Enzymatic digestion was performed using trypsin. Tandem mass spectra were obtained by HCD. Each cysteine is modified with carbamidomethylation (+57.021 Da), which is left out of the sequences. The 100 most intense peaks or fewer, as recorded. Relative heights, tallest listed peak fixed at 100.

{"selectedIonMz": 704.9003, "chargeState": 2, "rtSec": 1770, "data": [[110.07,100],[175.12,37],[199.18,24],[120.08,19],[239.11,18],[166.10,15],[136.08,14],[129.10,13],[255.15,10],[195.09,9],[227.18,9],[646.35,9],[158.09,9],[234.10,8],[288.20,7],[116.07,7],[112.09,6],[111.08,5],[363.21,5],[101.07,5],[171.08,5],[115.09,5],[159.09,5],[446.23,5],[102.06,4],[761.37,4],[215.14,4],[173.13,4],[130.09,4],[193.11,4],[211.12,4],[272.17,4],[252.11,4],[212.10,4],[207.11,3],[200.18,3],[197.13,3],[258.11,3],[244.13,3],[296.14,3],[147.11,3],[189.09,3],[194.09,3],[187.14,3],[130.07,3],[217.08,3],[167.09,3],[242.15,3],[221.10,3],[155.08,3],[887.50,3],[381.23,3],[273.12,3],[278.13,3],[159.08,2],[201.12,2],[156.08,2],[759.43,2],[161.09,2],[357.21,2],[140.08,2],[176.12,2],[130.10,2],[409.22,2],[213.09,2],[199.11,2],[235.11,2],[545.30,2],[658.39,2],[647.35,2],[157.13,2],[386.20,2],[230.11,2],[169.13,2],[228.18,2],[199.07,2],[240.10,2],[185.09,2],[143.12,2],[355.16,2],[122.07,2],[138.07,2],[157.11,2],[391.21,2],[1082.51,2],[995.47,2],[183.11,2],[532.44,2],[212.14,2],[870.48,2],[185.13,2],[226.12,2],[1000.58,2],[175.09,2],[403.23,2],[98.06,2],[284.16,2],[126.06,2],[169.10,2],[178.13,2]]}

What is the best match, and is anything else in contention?
- HTGIIQTAAILDR - 0.99

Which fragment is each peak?
imm(Q) 101.07; imm(H) 110.07; imm(H) M+1 111.08; imm(R-NH3) 112.09; y1-H2O 157.11; y1-NH3 158.09; y1 175.12; y1 M+1 176.12; a2 211.12; b2-H2O 221.10; internal TAA-H2O 226.12; b2 239.11; internal TAA 244.13; y2-NH3 273.12; b3-H2O 278.13; b3 296.14; internal TAAI 357.21; a4 381.23; y3-NH3 386.20; b4-H2O 391.21; y3 403.23; b4 409.22; y6 658.39; y7 759.43; y8-NH3 870.48; y8 887.50; y9 1000.58